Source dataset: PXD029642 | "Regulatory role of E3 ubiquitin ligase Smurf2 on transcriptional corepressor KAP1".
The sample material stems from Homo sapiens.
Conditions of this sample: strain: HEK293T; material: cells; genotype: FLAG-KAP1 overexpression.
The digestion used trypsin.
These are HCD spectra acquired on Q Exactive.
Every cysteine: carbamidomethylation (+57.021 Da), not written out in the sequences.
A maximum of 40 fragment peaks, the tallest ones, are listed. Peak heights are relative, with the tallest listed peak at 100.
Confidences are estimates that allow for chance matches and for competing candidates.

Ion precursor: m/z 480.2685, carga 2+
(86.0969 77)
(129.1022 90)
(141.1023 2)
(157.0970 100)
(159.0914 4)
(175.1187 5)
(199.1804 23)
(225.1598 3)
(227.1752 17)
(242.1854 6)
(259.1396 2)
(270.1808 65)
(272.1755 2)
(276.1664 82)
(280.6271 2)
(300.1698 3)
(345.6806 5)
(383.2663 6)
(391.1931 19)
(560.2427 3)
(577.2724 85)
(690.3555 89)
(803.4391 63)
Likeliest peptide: [Carbamyl]-ILLWDTR, 90%
Mods: carbamylation on the N-terminus; Elemental formula: C44H70N12O12; Monoisotopic mass: 958.5236 Da; Error: -1.2 ppm; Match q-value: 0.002
What each peak is: 157.10 b1, 129.10 a1, 690.36 y5, 577.27 y4, 276.17 y2, 86.10 imm(L/I), 270.18 b2, 803.44 y6, 199.18 internal LL-CO, 391.19 y3, 227.18 internal LL, 383.27 b3, 242.19 a2, 175.12 y1, 345.68 y5++, 159.09 imm(W), 560.24 y4-NH3, 300.17 internal LW, 259.14 y2-NH3, 280.63 y4-NH3++, 272.18 internal LW-CO